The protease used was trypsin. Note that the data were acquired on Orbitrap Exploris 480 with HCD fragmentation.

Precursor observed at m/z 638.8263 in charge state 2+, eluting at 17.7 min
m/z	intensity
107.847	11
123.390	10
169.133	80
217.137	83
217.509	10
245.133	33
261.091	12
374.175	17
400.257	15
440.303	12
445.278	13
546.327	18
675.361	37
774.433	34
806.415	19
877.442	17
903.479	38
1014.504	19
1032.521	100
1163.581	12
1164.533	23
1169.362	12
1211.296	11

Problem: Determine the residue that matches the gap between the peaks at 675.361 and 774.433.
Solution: The two peaks differ by 99.072; this matches valine (V), residue mass 99.068.

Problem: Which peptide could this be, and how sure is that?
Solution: LMEEVETQGLK
Conf.: confident

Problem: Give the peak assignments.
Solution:
- 445.278: y4
- 546.327: y5
- 675.361: y6
- 774.433: y7
- 903.479: y8
- 1032.521: y9
- 245.133: b2
- 374.175: b3
- 1014.504: y9-H2O
- 217.137: a2
- 261.091: int(ME)

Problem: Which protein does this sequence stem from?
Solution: (2Fe-2S) ferredoxin domain-containing protein (CPZ25_017165, A0A4P9CBI5), residues 50 to 60.

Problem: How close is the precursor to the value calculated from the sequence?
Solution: theoretical_mz=638.8263; error=0.0 ppm.

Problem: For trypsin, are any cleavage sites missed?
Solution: None present.